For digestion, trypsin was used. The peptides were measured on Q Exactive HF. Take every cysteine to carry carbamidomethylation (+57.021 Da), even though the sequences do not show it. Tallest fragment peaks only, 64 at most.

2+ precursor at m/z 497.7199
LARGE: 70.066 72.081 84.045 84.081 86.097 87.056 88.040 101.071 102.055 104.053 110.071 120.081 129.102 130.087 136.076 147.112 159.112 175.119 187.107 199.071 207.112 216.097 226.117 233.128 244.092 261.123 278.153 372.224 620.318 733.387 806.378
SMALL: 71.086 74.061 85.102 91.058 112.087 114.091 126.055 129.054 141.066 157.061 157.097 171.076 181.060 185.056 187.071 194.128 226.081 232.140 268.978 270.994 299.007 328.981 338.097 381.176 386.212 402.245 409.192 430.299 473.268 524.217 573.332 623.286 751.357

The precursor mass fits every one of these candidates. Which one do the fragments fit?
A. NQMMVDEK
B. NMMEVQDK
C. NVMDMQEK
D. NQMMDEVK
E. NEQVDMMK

E (NEQVDMMK). Matched b and y ions per candidate: 1 for A, 1 for B, 1 for C, 1 for D and 6 for E.

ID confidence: very strong
Ions assigned: Imm-D = 88.040, Imm-V = 72.081, y1-18 = 129.102, y1 = 147.112, a1 = 87.056, Imm-K-17 = 84.081, a2 = 216.097, Imm-E = 102.055, y1-17 = 130.087, Imm-E-18 = 84.045, Imm-M = 104.053, Imm-Q = 101.071, y2-17 = 261.123, y2 = 278.153, b2 = 244.092, y4 = 524.217, y3 = 409.192, y5 = 623.286, b2-18 = 226.081